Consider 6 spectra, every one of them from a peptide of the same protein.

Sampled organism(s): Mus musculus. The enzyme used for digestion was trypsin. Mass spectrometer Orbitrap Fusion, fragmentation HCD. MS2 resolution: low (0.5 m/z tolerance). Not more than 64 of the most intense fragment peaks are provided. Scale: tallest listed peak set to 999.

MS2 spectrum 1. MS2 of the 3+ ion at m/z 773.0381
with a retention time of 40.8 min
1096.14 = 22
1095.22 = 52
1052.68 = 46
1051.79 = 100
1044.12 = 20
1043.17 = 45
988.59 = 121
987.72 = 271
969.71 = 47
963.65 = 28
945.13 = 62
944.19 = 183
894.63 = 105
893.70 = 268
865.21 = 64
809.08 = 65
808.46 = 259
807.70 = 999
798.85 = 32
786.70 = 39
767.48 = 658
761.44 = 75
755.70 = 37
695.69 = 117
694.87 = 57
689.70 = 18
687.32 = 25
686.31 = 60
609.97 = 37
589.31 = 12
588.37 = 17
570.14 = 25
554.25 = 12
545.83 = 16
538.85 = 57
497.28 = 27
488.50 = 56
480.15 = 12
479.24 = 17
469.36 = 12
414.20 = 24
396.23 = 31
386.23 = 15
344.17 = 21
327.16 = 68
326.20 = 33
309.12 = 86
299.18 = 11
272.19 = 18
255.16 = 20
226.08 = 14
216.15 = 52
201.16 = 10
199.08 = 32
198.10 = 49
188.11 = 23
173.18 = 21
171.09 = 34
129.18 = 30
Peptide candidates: {"QSQSTGDPQGLQDRPSCFIPR": "very high, 99%"}
Fragment annotation:
y8^2+ 488.50
y10^2+ 609.97
y12^2+ 694.87
y14^2+ 807.70
y15^2+ 865.21
y17^2+ 944.19
y18^2+ 987.72
y19^2+ 1051.79
y20^2+ 1095.22
b2 216.15
b3 344.17
y2-NH3 255.16
b2-H2O 198.10
b3-H2O 326.20
b3-NH3 327.16
b4-NH3 414.20
a2 188.11
y19-H2O^3+ or y19-NH3^3+ 695.69
y16^2+ or b17^2+ 893.70
precursor-H2O^3+ 767.48

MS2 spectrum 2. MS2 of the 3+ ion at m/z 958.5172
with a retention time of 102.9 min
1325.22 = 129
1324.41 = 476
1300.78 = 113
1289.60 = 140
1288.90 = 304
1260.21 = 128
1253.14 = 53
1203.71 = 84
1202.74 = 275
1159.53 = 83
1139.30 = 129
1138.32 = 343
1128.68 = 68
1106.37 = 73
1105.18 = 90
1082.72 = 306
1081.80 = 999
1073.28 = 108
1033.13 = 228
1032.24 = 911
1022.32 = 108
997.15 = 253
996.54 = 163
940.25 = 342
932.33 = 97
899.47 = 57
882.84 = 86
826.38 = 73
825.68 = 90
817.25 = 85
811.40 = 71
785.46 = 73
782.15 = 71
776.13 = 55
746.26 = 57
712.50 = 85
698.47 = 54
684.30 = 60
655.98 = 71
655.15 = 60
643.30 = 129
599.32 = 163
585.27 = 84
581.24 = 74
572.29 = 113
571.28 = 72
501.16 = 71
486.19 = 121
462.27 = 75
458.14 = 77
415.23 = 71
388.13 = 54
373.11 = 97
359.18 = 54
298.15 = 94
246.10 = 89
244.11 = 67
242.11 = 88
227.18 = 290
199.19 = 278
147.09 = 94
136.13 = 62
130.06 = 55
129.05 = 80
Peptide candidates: {"LLAGDEIVAINDVSLSGFRQEAICLVK": "very high, 99%"}
Fragment annotation:
y1 147.09
y2 246.10
y3 359.18
y4 462.27
y7^2+ 388.13
y14^2+ 776.13
y16^2+ 882.84
y17^2+ 940.25
y18^2+ 996.54
y19^2+ 1032.24
y20^2+ 1081.80
y21^2+ 1138.32
y22^2+ 1202.74
y23^2+ 1260.21
y24^2+ 1288.90
y25^2+ 1324.41
b2 227.18
b3 298.15
b6 599.32
b7 712.50
b8 811.40
y1-H2O 129.05
b6-H2O 581.24
a2 199.19
a6 571.28
a7 684.30
y15^2+ or b17-H2O^2+ 825.68

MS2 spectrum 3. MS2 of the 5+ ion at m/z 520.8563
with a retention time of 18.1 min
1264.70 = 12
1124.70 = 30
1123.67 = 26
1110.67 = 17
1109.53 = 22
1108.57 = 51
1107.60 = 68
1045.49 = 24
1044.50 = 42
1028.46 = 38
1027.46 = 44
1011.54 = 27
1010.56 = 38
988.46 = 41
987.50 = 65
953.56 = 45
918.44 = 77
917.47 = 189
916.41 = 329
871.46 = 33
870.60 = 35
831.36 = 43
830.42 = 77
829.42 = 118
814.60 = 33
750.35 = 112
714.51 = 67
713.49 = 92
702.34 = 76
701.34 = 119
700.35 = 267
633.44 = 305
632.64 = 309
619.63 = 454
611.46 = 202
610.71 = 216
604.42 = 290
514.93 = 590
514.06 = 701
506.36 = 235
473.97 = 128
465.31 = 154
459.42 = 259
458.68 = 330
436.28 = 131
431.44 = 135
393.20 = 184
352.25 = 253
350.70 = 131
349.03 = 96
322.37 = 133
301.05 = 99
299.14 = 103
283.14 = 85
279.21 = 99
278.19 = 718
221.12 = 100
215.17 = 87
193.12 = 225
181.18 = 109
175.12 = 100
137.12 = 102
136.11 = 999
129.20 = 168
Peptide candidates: {"LTHLSSGKEIGNVGYQSEGHLDCR": "very high, 99%"}
Fragment annotation:
y1 175.12
y2 278.19
y3 393.20
y4 506.36
y5^2+ 322.37
y6 700.35
y6^2+ 350.70
y7 829.42
y8 916.41
y8^2+ 458.68
y9 1044.50
y10^2+ 604.42
y11 1264.70
b2 215.17
b3 352.25
b4 465.31
b9 953.56
b11 1123.67
b12^2+ 619.63
y9-NH3 1027.46
imm. Y 136.11
y6 isotope 701.34
y7 isotope 830.42
y8 isotope 917.47
y9 isotope 1045.49

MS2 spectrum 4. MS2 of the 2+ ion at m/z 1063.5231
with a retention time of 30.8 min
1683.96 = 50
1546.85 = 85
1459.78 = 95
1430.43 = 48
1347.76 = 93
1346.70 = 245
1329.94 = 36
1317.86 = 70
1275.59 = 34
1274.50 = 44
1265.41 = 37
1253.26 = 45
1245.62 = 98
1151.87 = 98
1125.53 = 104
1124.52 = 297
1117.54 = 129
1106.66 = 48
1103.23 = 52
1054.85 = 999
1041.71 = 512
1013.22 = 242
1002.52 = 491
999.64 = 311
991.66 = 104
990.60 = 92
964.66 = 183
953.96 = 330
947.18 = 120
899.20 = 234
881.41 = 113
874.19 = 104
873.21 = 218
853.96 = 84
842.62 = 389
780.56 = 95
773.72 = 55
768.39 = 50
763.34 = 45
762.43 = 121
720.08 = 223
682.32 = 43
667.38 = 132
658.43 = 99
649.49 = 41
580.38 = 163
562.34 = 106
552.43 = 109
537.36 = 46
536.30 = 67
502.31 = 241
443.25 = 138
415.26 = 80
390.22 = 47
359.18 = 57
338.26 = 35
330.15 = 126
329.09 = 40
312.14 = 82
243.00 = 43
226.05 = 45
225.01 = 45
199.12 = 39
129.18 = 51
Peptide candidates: {"TPMLHSLTQDGTWRPGNSK": "very high, 99%"}
Fragment annotation:
y5 502.31
y6 658.43
y9 1002.52
y10 1117.54
y11 1245.62
y12 1346.70
y13 1459.78
y14 1546.85
y15 1683.96
y15^2+ 842.62
y16^2+ 899.20
y17^2+ 964.66
y18^2+ 1013.22
b2 199.12
b3 330.15
b4 443.25
b5 580.38
b6 667.38
b7 780.56
b8 881.41
b10 1124.52
b17^2+ 947.18
b18^2+ 990.60
y1-H2O 129.18
b3-H2O 312.14
b5-H2O 562.34
b6-H2O 649.49
b7-H2O 762.43
b9-H2O 991.66
b10-H2O 1106.66
a4 415.26
a5 552.43
precursor-H2O^2+ 1054.85
b7-H2O isotope 763.34
b10 isotope 1125.53
y12 isotope 1347.76

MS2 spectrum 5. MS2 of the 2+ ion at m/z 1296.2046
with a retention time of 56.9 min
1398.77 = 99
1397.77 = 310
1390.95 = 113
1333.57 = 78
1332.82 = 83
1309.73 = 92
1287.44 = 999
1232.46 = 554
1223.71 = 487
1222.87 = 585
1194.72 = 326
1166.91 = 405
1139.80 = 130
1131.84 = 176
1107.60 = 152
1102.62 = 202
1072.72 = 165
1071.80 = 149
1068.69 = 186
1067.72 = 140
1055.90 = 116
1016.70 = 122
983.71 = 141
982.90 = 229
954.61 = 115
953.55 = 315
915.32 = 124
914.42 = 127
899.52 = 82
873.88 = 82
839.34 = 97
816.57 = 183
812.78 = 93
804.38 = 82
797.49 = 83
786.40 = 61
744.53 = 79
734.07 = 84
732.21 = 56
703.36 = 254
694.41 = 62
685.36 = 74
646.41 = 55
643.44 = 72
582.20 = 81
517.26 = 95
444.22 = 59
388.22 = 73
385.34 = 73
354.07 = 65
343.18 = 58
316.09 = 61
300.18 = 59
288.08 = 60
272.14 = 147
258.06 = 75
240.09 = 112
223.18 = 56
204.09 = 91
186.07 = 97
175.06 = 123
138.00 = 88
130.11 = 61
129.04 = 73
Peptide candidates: {"SALIIEQRELEDKIHLGEEQLK": "very high, 99%"}
Fragment annotation:
y3 388.22
y4 517.26
y5 646.41
y6 703.36
y7 816.57
y8 953.55
y10 1194.72
y11 1309.73
b3 272.14
b4 385.34
b12 1397.77
b19^2+ 1102.62
b20^2+ 1166.91
y1-H2O 129.04
y6-H2O 685.36
precursor-H2O^2+ 1287.44
y8 isotope 954.61
b12 isotope 1398.77

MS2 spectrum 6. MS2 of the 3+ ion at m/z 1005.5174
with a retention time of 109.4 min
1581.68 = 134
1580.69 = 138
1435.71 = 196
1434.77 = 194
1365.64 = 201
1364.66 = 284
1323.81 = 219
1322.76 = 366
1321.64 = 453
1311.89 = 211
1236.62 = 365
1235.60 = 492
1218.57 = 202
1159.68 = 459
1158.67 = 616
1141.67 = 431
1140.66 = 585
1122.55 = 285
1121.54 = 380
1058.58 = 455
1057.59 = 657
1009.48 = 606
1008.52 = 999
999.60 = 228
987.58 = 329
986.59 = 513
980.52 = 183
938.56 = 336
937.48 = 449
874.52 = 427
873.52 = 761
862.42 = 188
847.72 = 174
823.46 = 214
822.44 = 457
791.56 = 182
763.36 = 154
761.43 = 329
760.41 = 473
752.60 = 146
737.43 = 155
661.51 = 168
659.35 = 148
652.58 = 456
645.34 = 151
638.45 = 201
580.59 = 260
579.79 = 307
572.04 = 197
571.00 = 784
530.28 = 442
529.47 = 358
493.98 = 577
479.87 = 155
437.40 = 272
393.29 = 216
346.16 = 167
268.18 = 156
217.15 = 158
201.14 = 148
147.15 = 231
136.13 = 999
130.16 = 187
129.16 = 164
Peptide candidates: {"ERIVFDILATYLSEENLADYEHFVK": "high, 90%"}
Fragment annotation:
y1 147.15
y3 393.29
y4 530.28
y5 659.35
y6 822.44
y7 937.48
y8 1008.52
y9 1121.54
y10 1235.60
y11 1364.66
y13 1580.69
y14^2+ 847.72
b5 645.34
b6 760.41
b7 873.52
b7^2+ 437.40
b8 986.59
b8^2+ 493.98
b9 1057.59
b9^2+ 529.47
b10 1158.67
b10^2+ 579.79
b11 1321.64
b11^2+ 661.51
b22^2+ 1311.89
y1-H2O 129.16
y1-NH3 130.16
y10-NH3 1218.57
b2-H2O 268.18
b10-H2O 1140.66
b13-H2O^2+ or y19^3+ 752.60
b12 or b24^2+ 1434.77
precursor-H2O^3+ 999.60
imm. Y 136.13
y6 isotope 823.46
b7 isotope 874.52
y7 isotope 938.56
b8 isotope 987.58
y8 isotope 1009.48
b9 isotope 1058.58
y9 isotope 1122.55
b10-H2O isotope 1141.67
b10 isotope 1159.68
y10 isotope 1236.62
b11 isotope 1322.76
y11 isotope 1365.64
y13 isotope 1581.68

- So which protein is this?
  Protein Shroom2 (Shroom2, A2ALU4).

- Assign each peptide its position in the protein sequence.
  LLAGDEIVAINDVSLSGFRQEAICLVK (68-94), QSQSTGDPQGLQDRPSCFIPR (257-277), LTHLSSGKEIGNVGYQSEGHLDCR (378-401), TPMLHSLTQDGTWRPGNSK (606-624), ERIVFDILATYLSEENLADYEHFVK (1421-1445), SALIIEQRELEDKIHLGEEQLK (1448-1469).

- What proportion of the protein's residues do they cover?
  Of 1481 residues, they cover 138 (9%).